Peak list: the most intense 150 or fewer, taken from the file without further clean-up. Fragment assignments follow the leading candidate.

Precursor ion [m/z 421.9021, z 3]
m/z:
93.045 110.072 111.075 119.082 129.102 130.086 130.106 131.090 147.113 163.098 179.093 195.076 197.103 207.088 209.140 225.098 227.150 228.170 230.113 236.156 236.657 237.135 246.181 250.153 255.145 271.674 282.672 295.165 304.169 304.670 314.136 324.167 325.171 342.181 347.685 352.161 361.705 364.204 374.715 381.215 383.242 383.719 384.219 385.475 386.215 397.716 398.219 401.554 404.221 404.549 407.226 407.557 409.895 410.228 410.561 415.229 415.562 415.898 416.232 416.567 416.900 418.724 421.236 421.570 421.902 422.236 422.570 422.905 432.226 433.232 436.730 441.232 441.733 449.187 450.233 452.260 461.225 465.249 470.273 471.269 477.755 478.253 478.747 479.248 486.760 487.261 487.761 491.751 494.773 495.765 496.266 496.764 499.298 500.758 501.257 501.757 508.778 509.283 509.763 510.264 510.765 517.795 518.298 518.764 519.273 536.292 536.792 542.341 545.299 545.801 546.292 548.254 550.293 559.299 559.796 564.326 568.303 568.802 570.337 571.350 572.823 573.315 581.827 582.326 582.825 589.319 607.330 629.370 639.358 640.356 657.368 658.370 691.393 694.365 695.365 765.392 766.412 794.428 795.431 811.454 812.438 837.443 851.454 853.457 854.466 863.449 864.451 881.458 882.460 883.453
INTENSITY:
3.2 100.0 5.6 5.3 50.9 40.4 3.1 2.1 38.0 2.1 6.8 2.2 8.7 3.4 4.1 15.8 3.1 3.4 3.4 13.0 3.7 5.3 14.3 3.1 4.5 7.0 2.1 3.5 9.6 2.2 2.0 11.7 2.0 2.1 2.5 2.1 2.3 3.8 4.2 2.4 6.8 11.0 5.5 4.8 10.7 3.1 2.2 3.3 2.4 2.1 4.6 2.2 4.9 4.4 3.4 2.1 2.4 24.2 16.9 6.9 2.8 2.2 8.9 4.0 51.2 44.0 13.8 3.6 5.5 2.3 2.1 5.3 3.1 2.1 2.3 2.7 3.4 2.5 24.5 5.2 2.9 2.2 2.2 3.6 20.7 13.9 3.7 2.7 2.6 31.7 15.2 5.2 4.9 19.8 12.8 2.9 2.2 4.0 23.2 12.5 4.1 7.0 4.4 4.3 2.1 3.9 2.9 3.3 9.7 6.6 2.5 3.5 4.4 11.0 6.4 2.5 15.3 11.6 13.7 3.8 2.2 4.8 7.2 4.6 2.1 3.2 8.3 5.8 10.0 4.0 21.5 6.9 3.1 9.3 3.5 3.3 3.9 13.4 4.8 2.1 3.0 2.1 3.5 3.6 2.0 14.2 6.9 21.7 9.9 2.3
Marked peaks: immonium H 110.072; immonium H M+1 111.075; y1-H2O 129.102; y1-NH3 130.086; y1-H2O M+1 130.106; y1-NH3 M+1 131.090; y1 147.113; internal SH-CO 197.103; internal SH-H2O 207.088; internal HV-CO 209.140; internal SH 225.098; y2-H2O 228.170; b2 230.113; internal HV 237.135; y2 246.181; b4++ 250.153; y5-H2O++ 295.165; y5++ 304.169; y5++ M+1 304.670; internal SHV 324.167; internal SHV M+1 325.171; y6++ 347.685; y3 383.242; b3 386.215; b7++ 397.716; b7++ M+1 398.219; p-H2O+++ 415.898; p-H2O+++ M+1 416.232; p-H2O+++ M+2 416.567; p-H2O+++ M+3 416.900; p+++ 421.902; p+++ M+1 422.236; p+++ M+2 422.570; p+++ M+3 422.905; b8-H2O++ 432.226; b8++ 441.232; b8++ M+1 441.733; internal SHSH 449.187; y4-H2O 452.260; internal HSHV 461.225; y4 470.273; b4 499.298; b9-H2O++ 500.758; b9-H2O++ M+1 501.257; b9-H2O++ M+2 501.757; y9-NH3++ 509.283; b9++ 509.763; b9++ M+1 510.264; b9++ M+2 510.765; y9++ 517.795; y9++ M+1 518.298; a5 542.341; b10-H2O++ 550.293; b10++ 559.299; b10++ M+1 559.796; b5 570.337; y10-H2O++ 572.823; y10-NH3++ 573.315; y10++ 581.827; y10++ M+1 582.326; y10++ M+2 582.825; y5-H2O 589.319; y5 607.330; a6 629.370; b6-H2O 639.358; b6-H2O M+1 640.356; b6 657.368; b6 M+1 658.370; y6 694.365; y6 M+1 695.365; y7 765.392; b7 794.428; b7 M+1 795.431; b8-H2O 863.449; b8-H2O M+1 864.451; b8 881.458; b8 M+1 882.460
Peptide: TQRIASHSHVK
Estimated confidence: firm
Close rivals: -
Mods: none; Precursor error: +0.1 ppm; Matched intensity: 71%; Bonds covered: 10 of 10; Observed mass: 1262.684 Da

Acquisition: Sample organism: Homo sapiens. Conditions of this sample: strain: U2OS; treatment: untreated; time: 0 h; extract: His10-SUMO-2 conjugate purification (denaturing). Digest: trypsin. Fragmentation by HCD.